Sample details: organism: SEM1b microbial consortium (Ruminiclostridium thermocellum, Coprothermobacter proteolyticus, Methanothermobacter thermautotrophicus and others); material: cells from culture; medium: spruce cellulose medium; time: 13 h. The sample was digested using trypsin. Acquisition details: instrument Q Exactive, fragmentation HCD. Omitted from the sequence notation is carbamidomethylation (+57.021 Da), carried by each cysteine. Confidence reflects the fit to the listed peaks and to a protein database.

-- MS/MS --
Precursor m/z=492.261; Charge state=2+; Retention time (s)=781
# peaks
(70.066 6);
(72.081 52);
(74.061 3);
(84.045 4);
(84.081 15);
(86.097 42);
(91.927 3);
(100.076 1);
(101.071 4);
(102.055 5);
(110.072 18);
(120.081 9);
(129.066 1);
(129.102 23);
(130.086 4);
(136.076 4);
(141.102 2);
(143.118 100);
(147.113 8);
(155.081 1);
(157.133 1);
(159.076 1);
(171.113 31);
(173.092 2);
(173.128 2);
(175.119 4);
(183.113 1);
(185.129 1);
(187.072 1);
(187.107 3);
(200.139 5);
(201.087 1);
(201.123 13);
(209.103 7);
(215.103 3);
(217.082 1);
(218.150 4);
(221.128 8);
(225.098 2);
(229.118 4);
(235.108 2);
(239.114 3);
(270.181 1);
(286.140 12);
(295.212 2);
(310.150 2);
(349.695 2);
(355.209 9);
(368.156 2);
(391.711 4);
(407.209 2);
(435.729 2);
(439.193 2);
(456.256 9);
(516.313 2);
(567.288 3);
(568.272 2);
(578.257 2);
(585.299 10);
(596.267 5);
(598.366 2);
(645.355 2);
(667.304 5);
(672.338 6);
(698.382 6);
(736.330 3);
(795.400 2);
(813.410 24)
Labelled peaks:
- y1, 147.113
- y2, 218.150
- y3, 355.209
- y4, 456.256
- y5, 585.299
- y6, 698.382
- y6^2, 349.695
- y7, 813.410
- y7^2, 407.209
- b2, 171.113
- b3, 286.140
- y1-18, 129.102
- y1-17, 130.086
- y2-18, 200.139
- y2-17, 201.123
- y5-18, 567.288
- y5-17, 568.272
- y7-18, 795.400
- a2, 143.118
- int(VD-28), 187.107
- int(HA), 209.103
- int(VD), 215.103
- int(DI), 229.118
- int(TH), 239.114
- int(THA), 310.150
- int(ETH), 368.156
- int(ETHA), 439.193
- Imm-V, 72.081
- Imm-T, 74.061
- Imm-E-18, 84.045
- Imm-K-17, 84.081
- Imm-L/I, 86.097
- Imm-E, 102.055
- Imm-H, 110.072
First choice: AVDIETHAK
Match confidence: 0.99
PTMs: none; Elemental formula: C42H70N12O15; Share of listed intensity explained: 81%; Cleavages seen: 7 of 8; Protein match: ATP-dependent Clp protease proteolytic subunit (clpP, F4LVU6); Residues: 133-141; Protein's organism: Tepidanaerobacter acetatoxydans; Neutral mass: 982.507 Da